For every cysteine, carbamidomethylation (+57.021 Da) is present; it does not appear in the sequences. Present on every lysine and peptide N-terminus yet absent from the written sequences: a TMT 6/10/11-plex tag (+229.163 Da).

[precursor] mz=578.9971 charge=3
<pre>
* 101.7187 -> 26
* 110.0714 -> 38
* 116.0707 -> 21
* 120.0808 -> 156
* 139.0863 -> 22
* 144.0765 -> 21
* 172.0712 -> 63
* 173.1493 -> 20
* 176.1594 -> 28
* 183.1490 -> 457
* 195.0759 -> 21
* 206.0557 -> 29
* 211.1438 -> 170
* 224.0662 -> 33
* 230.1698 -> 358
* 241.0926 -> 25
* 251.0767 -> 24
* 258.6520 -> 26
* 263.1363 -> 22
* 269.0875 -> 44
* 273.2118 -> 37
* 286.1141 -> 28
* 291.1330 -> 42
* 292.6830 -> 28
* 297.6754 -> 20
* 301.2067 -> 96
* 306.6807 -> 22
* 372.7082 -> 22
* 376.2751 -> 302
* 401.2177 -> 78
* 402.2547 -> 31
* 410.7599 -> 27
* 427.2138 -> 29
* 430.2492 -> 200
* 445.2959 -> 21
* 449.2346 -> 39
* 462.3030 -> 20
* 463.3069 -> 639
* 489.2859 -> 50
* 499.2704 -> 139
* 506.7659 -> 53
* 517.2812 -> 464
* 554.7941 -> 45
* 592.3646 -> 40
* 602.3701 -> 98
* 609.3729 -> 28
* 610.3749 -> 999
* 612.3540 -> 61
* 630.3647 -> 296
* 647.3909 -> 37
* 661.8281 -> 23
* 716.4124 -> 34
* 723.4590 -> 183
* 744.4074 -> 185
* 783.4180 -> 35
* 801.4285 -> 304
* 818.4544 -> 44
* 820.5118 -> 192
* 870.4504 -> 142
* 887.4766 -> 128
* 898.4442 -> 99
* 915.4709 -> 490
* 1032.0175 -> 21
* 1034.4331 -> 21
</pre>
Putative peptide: AESLNGNPLFSK
Estimated probability: 0.99
Modifications: only the fixed ones | Theoretical neutral mass: 1733.9718 Da | Bond coverage: 11 of 11 | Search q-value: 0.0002 | From protein: Ferrochelatase, mitochondrial (Fech, P22315) | Location: 367-378
Fragment assignments:
| m/z | ion |
|---|---|
| 610.37 | y3 |
| 463.31 | y2 |
| 915.47 | b7 |
| 517.28 | b3 |
| 183.15 | internal PL-CO |
| 230.17 | cleaved tag |
| 801.43 | b6 |
| 376.28 | y1 |
| 630.36 | b4 |
| 430.25 | b2 |
| 820.51 | y5 |
| 744.41 | b5 |
| 723.46 | y4 |
| 211.14 | internal PL |
| 120.08 | Imm-F |
| 499.27 | b3-H2O |
| 887.48 | a7 |
| 898.44 | b7-NH3 |
| 602.37 | a4 |
| 301.21 | b1 |
| 172.07 | internal NG |
| 612.35 | b4-H2O |
| 489.29 | a3 |
| 592.36 | y3-H2O |
| 273.21 | a1 |
| 783.42 | b6-H2O |
| 716.41 | a5 |
| 402.25 | a2 |
| 286.11 | internal NGN |
| 410.76 | y5^2 |
| 144.08 | internal NG-CO |
| 445.30 | y2-H2O |

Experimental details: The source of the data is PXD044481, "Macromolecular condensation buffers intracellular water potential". The sample derives from Mus musculus. Recorded for this sample: material: primary lung fibroblasts; tmt channels: control, hypoosmotic, hyperosmotic, low temperature, high temperature (duplicates) mixed in one run. Protease used: trypsin. Spectra were recorded on Q Exactive using HCD fragmentation.